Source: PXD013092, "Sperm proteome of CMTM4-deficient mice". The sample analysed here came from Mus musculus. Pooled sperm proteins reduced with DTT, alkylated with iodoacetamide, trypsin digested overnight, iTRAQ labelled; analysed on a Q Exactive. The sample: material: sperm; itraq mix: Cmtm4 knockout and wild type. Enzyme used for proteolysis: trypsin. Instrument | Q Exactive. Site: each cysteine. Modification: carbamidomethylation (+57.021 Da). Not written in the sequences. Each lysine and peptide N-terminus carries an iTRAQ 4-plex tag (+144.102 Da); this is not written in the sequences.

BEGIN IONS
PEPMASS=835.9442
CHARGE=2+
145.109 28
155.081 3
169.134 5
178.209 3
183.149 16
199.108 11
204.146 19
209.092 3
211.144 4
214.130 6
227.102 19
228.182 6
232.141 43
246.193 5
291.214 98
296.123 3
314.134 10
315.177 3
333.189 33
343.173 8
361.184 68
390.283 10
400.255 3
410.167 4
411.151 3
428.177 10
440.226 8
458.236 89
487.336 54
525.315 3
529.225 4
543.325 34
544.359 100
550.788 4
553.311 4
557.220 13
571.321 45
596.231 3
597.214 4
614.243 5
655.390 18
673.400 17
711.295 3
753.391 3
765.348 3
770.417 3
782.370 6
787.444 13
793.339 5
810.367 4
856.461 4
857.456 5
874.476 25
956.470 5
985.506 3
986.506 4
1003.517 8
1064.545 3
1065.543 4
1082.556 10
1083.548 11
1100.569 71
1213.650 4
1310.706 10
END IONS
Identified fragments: 145.109: tag ion | 155.081: int. GP | 183.149: int. PI-CO | 199.108: int. EP-CO | 204.146: a1 | 209.092: int. EP-H2O | 211.144: int. PI | 227.102: int. EP | 232.141: b1 | 291.214: y1 | 296.123: int. PES-H2O | 314.134: int. PES | 333.189: a2 | 343.173: b2-H2O | 361.184: b2 | 390.283: y2 | 428.177: int. PESN | 440.226: b3-H2O | 458.236: b3 | 487.336: y3 | 543.325: a4 | 544.359: y4 | 550.788: y9++ | 553.311: b4-H2O | 557.220: int. PESNE | 571.321: b4 | 614.243: int. PESNEG | 655.390: y5-H2O | 673.400: y5 | 770.417: y6-NH3 | 787.444: y6 | 856.461: y7-H2O | 857.456: y7-NH3 | 874.476: y7 | 985.506: y8-H2O | 1003.517: y8 | 1082.556: y9-H2O | 1083.548: y9-NH3 | 1100.569: y9 | 1213.650: y10 | 1310.706: y11
Peptide call: SEPIPESNEGPVK (prob. 0.99)
Source protein: Protein disulfide-isomerase A3 (Pdia3, P27773)
Location: 367-379
Measured neutral mass: 1669.874 Da